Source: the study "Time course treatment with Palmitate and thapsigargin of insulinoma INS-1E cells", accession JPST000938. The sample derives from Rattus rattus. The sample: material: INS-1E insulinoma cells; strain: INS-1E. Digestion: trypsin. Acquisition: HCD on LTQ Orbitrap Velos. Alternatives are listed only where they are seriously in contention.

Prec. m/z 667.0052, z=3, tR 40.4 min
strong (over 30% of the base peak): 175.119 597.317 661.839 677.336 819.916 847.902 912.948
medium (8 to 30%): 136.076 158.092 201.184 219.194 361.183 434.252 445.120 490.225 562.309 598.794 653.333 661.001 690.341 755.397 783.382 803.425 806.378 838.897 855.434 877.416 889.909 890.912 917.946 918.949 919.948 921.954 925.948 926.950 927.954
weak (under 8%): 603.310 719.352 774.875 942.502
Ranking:
- (itraq8)-EQDEAYRLSLEADR - very high, 99%
Modifications: an iTRAQ 8-plex tag on the N-terminus
Calculated mass: 1997.9961 Da
Mass error: -1.2 ppm
Protein: FAS-associated factor 1 (Faf1, Q924K2)
Position in protein: 509-522
Order not fixed by the main ion series: Y6-R7
Peak assignments:
mz,ion
136.076,imm. Y
158.092,y1-NH3
175.119,y1
361.183,y3
434.252,b1
490.225,y4
562.309,b2
597.317,y10++
598.794,b7++
603.310,y5
661.001,precursor-H2O+++
661.839,y11++
677.336,b3
690.341,y6
719.352,y12++
755.397,b10++
774.875,y13-NH3++
783.382,y13++
803.425,y7
806.378,b4
819.916,b11++
855.434,b12++
877.416,b5
912.948,b13++
942.502,y8-NH3